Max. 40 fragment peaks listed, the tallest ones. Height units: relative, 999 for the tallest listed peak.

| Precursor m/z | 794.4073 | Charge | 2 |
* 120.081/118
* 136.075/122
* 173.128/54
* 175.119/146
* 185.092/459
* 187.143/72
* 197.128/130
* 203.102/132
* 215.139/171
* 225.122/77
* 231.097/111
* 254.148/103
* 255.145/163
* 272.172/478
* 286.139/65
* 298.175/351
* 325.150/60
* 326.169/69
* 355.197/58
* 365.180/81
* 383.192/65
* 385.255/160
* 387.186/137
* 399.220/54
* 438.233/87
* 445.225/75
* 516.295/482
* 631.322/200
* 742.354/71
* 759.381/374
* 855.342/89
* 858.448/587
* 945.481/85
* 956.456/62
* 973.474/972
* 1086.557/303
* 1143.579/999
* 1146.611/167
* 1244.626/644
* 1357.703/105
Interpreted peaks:
175.119 → y1
187.143 → internal-TL-CO
197.128 → internal-TL-H2O
203.102 → a2
215.139 → internal-TL
231.097 → b2
255.145 → y2-NH3
272.172 → y2
286.139 → internal-GLD
326.169 → b3-H2O
385.255 → y3
387.186 → internal-TGLD
445.225 → b4
516.295 → y4
631.322 → y5
742.354 → y6-NH3
759.381 → y6
858.448 → y7
956.456 → y8-NH3
973.474 → y8
1086.557 → y9
1143.579 → y10
1244.626 → y11
1357.703 → y12
Sequence: T[Formyl]TLTGLDVQDMLPR [35%]; or TT[Formyl]LTGLDVQDMLPR [35%]; or [Formyl]-TTLTGLDVQDMLPR [15%]
Too few site-determining ions to place the modification firmly.
Neutral mass: 1586.800 Da

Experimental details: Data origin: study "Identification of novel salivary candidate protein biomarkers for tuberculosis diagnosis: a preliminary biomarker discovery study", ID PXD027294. Derived from Homo sapiens. The sample: material: saliva. The enzyme used for digestion was trypsin. Which instrument and fragmentation? Q Exactive and HCD.